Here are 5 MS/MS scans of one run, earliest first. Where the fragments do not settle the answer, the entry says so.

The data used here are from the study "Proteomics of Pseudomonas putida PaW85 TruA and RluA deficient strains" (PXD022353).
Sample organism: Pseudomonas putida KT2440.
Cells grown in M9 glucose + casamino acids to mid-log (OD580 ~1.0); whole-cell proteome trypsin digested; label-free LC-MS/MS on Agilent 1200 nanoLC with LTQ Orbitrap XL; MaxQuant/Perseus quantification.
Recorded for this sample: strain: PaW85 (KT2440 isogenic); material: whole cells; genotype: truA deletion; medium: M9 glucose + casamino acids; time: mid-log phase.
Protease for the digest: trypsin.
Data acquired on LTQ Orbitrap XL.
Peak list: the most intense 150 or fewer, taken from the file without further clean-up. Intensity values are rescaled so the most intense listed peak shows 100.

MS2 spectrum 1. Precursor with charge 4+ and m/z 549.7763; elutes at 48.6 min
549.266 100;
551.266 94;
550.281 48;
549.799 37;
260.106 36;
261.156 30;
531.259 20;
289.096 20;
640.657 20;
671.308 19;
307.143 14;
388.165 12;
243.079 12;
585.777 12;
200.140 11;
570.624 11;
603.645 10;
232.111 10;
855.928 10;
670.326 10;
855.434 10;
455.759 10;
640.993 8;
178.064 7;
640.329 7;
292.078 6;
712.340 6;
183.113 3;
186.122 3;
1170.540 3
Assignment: VC(cam)QVTGKGPVTGNNISHAN(deam)NK
Posterior probability: 65%
Alternative assignments: VC(cam)QVTGKGPVTGN(deam)NISHANNK (10%); VC(cam)QVTGKGPVTGNN(deam)ISHANNK (10%)
Localization is not certain.
Annotated peaks (top candidate): int. GK (186.12), a2 (232.11), b2 (260.11), y2 (261.16), int. C(cam)Q (289.10), b3 (388.17), y17+++ (570.62), y11++ (585.78), y18+++ (603.65), y6 (671.31), y14++ (712.34), y17++ (855.43), y17++ 13C (855.93), y11 (1170.54)

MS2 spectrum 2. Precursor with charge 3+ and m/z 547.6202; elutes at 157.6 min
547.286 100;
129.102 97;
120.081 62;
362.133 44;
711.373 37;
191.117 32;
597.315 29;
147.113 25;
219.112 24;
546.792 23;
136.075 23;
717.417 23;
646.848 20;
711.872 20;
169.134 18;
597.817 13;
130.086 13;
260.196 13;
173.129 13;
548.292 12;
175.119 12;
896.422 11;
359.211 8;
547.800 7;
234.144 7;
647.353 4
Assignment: AFEVTLSEGVRFER at M+1
Posterior probability: 90%
Annotated peaks: immonium F (120.08), y1 (175.12), a2 (191.12), b2 (219.11), precursor+++ (547.29), y10++ (597.32), y10++ 13C (597.82), y11++ (646.85), y11++ 13C (647.35), y12++ (711.37), y12++ 13C (711.87)

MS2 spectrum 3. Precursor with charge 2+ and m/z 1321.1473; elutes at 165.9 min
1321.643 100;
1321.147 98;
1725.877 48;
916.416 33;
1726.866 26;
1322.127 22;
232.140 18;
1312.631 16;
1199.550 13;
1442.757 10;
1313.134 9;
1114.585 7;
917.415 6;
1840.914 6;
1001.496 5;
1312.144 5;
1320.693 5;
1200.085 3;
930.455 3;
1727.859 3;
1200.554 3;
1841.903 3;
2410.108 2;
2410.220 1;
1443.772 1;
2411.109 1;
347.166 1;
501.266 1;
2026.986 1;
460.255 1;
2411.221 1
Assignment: KN(deam)GTVNWDPADQTVLANEQVIDGR
Posterior probability: 85%
Annotated peaks: y2 (232.14), y3 (347.17), y4 (460.26), b5 (501.27), b8 (916.42), b8 13C (917.42), y8 (930.46), y9 (1001.50), y10 (1114.59), b11 (1199.55), b11 13C (1200.55), precursor-H2O++ (1312.14), precursor-NH3++ (1312.63), precursor-NH3++ 13C (1313.13), precursor++ (1321.15), precursor++ 13C (1321.64), y13 (1442.76), y13 13C (1443.77), y16 (1725.88), y17 (1840.91), y17 13C (1841.90), y18 (2026.99)

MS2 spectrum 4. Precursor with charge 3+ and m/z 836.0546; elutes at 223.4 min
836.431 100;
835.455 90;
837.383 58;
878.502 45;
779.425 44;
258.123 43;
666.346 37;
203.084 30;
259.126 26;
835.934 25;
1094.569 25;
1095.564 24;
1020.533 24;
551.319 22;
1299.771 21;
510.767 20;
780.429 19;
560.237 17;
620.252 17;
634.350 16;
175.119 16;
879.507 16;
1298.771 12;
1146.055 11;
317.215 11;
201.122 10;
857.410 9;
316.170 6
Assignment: AMIC(cam)GSPSM(ox)LDETSEVLDSFGLK at M+3
Posterior probability: 90%
Annotated peaks: b2 (203.08), b3 (316.17), y3 (317.22), y5 (551.32), int. PSM(ox)LD (560.24), b6 (620.25), y6 (666.35), y7 (779.43), y7 13C (780.43), y8 (878.50), y8 13C (879.51), y10 (1094.57), y10 13C (1095.56)

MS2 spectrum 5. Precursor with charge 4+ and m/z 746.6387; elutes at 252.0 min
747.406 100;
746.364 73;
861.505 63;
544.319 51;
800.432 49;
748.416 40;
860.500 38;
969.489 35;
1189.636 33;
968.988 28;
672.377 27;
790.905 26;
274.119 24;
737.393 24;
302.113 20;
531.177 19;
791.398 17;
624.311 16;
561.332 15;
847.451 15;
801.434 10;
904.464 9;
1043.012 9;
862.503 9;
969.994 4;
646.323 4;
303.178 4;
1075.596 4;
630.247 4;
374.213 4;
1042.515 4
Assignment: NNPEKTREDILQAAINEFVQQGLAGAR at M+1
Posterior probability: 90%
Annotated peaks: y3 (303.18), y4 (374.21), y6 (544.32), b17+++ (646.32), y7 (672.38), y14++ (737.39), b14++ (790.91), y8 (800.43), y8 13C (801.43), b15++ (847.45), b16++ (904.46), b17++ (968.99), b17++ 13C (969.49), b17++ 13C2 (969.99), b18++ (1042.52), b18++ 13C (1043.01)